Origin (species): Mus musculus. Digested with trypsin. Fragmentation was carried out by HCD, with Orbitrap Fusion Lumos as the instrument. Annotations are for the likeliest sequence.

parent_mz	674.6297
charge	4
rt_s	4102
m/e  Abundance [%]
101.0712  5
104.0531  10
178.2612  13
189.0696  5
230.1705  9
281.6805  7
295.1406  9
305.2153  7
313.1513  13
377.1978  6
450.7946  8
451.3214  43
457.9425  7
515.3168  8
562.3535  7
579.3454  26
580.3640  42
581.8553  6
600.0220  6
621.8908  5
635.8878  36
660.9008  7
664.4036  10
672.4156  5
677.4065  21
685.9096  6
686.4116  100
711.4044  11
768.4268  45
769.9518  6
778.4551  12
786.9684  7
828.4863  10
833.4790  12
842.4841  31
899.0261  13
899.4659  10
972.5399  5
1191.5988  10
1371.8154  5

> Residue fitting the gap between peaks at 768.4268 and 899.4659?
Difference 131.0391, in line with methionine (M) (residue mass 131.0405).

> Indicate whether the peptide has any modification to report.
Yes, list a TMTpro tag on the N-terminus, a TMTpro tag on K2 and a TMTpro tag on K15.

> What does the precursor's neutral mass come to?
By the relation M = (m/z − 1.00728) × 4, M is 2694.490 Da.

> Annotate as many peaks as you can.
y(1) +K[+304.2071] 451.3214, y(2) +E 580.3640, y(3) +M 711.4044, y(4) +G 768.4268, y(5) +M 899.4659, b(2)++ +[+304.2071]-YK[+304.2071] 450.7946, b(3)++ +E 515.3168, b(4)++ +Q 579.3454, b(5)++ +L 635.8878, b(6) +T 1371.8154, b(6)++ 686.4116, b(8)++ +PS 778.4551, b(9)++ +Q 842.4841, b(10)++ +L 899.0261, y(2)-H2O 562.3535, y(2)-H2O++ 281.6805, b(6)-H2O++ 677.4065, b(9)-H2O++ 833.4790, MG internal 189.0696, PSQ-H2O internal 295.1406, PSQ internal 313.1513, imm(Q) 101.0712, imm(M) 104.0531, cleaved tag 305.2153

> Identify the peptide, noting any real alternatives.
[+304.2071]-YK[+304.2071]EQLTPSQLMGMEK[+304.2071]
Confidence in the match: 99%
Other contenders: none

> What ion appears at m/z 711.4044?
mz=711.4044; ion=y(3); description=the last 3 residues (MEK), charge 1+

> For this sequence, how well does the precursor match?
Theoretical m/z 674.6299; mass error -0.3 ppm.

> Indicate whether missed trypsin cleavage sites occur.
Missed cleavage count: 1; located after K2.

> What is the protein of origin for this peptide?
Transcription factor A, mitochondrial (Tfam, P40630), residues 116 to 130.